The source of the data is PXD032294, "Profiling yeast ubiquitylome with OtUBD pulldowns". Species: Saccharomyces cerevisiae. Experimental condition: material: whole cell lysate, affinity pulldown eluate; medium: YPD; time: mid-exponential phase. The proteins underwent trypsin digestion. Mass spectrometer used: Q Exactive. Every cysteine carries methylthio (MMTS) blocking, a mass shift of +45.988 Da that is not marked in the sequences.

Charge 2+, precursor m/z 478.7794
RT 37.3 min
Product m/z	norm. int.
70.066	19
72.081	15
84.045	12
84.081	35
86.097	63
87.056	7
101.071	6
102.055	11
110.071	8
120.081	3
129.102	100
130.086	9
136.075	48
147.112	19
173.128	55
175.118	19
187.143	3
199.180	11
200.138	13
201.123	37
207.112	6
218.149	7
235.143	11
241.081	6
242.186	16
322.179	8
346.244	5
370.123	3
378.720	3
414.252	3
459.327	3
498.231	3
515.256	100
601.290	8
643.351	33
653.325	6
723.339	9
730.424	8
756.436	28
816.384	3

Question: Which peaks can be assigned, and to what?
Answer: 70.066 (imm. P); 84.045 (imm. E-H2O); 84.081 (imm. K-NH3); 86.097 (imm. L/I); 87.056 (imm. N); 102.055 (imm. E); 173.128 (a(2)); 175.118 (y(1)); 201.123 (b(2)); 242.186 (internal LK); 322.179 (y(5)^2); 378.720 (y(6)^2); 498.231 (y(4)-NH3); 515.256 (y(4)); 643.351 (y(5)); 756.436 (y(6))

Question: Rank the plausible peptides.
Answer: {"SLLKPNER": 0.98}

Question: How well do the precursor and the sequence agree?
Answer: By calculation the m/z is 478.7798, which means an error of -0.9 ppm.

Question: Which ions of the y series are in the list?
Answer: y1, y4, y5 and y6.